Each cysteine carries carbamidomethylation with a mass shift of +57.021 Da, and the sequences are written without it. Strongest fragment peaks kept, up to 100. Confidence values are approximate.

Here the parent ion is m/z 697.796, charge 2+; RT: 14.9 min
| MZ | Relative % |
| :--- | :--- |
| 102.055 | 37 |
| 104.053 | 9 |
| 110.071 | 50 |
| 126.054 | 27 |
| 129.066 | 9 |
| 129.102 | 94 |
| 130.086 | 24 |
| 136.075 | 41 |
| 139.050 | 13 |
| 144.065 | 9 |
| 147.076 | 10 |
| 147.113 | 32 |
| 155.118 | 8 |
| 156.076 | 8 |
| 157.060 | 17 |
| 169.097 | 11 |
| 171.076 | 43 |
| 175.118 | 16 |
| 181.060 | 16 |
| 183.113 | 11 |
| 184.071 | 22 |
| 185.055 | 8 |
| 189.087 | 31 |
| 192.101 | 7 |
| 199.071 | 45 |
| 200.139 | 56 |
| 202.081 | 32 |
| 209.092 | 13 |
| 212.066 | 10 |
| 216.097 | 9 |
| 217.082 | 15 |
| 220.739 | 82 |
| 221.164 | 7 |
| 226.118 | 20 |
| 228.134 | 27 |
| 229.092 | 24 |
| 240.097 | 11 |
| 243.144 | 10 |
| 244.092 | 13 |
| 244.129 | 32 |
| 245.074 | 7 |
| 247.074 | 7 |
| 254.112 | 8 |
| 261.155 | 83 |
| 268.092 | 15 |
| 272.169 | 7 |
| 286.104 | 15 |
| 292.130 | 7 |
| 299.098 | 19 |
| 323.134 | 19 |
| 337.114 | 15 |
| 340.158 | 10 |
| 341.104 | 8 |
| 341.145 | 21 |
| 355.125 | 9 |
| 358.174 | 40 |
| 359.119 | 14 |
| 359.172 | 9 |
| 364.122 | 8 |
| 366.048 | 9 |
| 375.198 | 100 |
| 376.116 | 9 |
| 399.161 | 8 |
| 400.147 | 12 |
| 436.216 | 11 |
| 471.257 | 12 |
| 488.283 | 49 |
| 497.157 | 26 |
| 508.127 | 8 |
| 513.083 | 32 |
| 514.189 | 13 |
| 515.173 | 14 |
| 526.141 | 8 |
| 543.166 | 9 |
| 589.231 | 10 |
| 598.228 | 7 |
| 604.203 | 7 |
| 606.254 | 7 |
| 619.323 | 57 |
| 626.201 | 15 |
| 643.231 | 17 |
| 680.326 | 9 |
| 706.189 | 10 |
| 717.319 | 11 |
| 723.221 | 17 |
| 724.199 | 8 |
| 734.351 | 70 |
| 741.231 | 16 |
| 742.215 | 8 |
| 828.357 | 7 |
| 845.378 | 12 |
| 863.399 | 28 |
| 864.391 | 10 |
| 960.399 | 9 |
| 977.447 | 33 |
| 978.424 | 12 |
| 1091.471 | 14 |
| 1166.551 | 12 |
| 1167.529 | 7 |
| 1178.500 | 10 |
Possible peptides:
1. ESSNNEDMLNNK	99%
Theoretical neutral mass: 1393.5780 Da | Explained intensity: 57% | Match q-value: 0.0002 | Precursor neutral mass: 1393.577 Da
Ions assigned: 375.198 is y3; 129.102 is y1-H2O; 261.155 is y2; 734.351 is y6; 619.323 is y5; 200.139 is int. LN-CO; 488.283 is y4; 199.071 is b2-H2O; 358.174 is y3-NH3; 102.055 is a1; 977.447 is y8; 147.113 is y1; 202.081 is int. SN; 244.129 is y2-NH3; 189.087 is a2; 863.399 is y7; 228.134 is int. LN; 229.092 is int. NN; 130.086 is y1-NH3; 184.071 is int. SN-H2O; 643.231 is b6-H2O; 286.104 is b3-H2O; 217.082 is b2; 515.173 is b5-NH3; 1091.471 is y9; 359.119 is int. NED; 514.189 is b5-H2O; 244.092 is int. NE; 845.378 is y7-H2O; 400.147 is b4-H2O; 471.257 is y4-NH3; 717.319 is y6-NH3; 243.144 is y2-H2O; 1178.500 is y10; 104.053 is Imm-M; 960.399 is y8-NH3; 359.172 is int. MLN; 216.097 is int. NE-CO; 376.116 is int. EDM; 247.074 is int. DM

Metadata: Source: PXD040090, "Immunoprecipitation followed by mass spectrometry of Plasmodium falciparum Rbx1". The sample analysed here came from Plasmodium falciparum 3D7. Recorded for this sample: genotype: episomal PfRbx1-myc expression; treatment: Myc-Trap immunoprecipitation; extract: anti-Myc immunoprecipitate eluate. The proteins underwent trypsin digestion. Fragment spectra were generated by HCD and measured on Q Exactive HF.